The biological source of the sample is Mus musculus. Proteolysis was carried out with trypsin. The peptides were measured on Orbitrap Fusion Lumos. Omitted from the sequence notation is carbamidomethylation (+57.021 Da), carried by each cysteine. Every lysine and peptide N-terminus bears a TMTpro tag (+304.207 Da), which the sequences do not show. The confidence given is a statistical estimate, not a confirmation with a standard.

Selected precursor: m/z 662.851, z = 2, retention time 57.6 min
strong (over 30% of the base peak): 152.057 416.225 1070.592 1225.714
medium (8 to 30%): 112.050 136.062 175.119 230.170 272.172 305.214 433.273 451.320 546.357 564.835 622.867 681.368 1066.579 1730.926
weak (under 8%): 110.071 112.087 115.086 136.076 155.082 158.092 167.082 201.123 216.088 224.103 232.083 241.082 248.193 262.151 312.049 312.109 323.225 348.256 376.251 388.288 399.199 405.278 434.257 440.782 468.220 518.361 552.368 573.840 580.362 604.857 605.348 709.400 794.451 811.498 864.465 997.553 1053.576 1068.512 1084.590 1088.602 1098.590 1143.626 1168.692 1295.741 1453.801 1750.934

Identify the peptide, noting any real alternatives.
QIPVS(+79.97)PGSR
Chance of being right: 0.99

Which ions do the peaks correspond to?
112.087,R-NH3 immonium
158.092,y1-NH3
175.119,y1
262.151,y2
305.214,whole tag
399.199,y4-NH3
405.278,a1
416.225,y4
433.273,b1
518.361,a2
546.357,b2
681.368,y7-H3PO4
794.451,y8-H3PO4
811.498,b5-H3PO4

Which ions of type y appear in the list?
y1, y2 and y4.

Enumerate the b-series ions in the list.
b1 and b2.

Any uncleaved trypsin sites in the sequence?
Missed cleavages: none.